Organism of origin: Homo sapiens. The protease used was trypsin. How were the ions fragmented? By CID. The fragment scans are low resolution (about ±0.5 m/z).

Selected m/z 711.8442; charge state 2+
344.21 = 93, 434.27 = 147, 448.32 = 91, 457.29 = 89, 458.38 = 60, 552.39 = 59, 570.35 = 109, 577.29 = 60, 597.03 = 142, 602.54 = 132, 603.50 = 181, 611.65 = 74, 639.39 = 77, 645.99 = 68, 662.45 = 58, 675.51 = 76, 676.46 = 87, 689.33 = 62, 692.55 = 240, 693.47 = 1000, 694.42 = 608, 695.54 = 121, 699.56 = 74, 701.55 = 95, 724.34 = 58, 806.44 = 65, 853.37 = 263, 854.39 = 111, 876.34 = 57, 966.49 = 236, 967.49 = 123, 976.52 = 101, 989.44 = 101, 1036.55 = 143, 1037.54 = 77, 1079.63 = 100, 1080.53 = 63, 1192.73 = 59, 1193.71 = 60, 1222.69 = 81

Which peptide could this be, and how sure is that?
* TELLIEM[Oxidation]EDWK [99%]

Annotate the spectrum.
m/z 448.32: y3
m/z 577.29: y4
m/z 724.34: y5
m/z 853.37: y6
m/z 966.49: y7
m/z 1079.63: y8
m/z 1192.73: y9
m/z 597.03: y9++
m/z 344.21: b3
m/z 457.29: b4
m/z 570.35: b5
m/z 699.56: b6
m/z 552.39: b5-H2O
m/z 854.39: y6 iso1
m/z 967.49: y7 iso1
m/z 1080.53: y8 iso1

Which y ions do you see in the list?
y3, y4, y5, y6, y7, y8 and y9.

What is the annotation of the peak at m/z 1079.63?
Identity of m/z 1079.63: y8 - the last 8 residues (LIEMEDWK), charge 1+.